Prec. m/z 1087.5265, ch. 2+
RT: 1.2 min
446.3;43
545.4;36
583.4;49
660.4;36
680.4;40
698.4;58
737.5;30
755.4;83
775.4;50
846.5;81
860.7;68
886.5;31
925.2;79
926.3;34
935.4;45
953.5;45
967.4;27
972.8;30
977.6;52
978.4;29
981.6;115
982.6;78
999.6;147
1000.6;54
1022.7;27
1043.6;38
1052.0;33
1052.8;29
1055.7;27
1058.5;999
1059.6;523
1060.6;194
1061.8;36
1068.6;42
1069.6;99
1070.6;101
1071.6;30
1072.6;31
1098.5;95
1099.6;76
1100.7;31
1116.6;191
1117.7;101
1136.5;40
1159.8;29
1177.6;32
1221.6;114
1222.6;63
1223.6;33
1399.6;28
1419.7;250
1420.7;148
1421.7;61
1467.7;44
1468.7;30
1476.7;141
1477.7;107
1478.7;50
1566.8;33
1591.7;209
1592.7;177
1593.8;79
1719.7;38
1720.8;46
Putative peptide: LVLEGAN(+0.98)GPTYPDADDVLASR (confidence 0.99)
PTMs: deamidation on N7; Molecular formula: C94H148N24O35; Monoisotopic mass: 2173.0539 Da; Precursor mass error: -7.1 ppm; Share of listed intensity explained: 67%
Fragment assignments: 446.3 y4, 545.4 y5, 660.4 y6, 775.4 y7, 846.5 y8, 1058.5 y10, 1221.6 y11, 1419.7 y13, 1476.7 y14, 1591.7 y15, 1719.7 y17, 981.6 y19^2, 583.4 b6, 698.4 b7, 755.4 b8, 953.5 b10, 1116.6 b11, 1399.6 b14, 680.4 b7-H2O, 737.5 b8-H2O, 1098.5 b11-H2O, 1059.6 y10 13C, 1117.7 b11 13C, 1222.6 y11 13C, 1420.7 y13 13C, 1477.7 y14 13C, 1592.7 y15 13C, 1720.8 y17 13C

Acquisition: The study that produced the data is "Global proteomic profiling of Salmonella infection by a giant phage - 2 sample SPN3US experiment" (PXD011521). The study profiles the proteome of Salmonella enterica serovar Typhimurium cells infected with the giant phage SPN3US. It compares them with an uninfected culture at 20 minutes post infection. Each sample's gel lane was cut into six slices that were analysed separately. Proteolysis was carried out with trypsin. Instrument = LTQ Orbitrap Velos. Fragment tolerance: 0.5 m/z.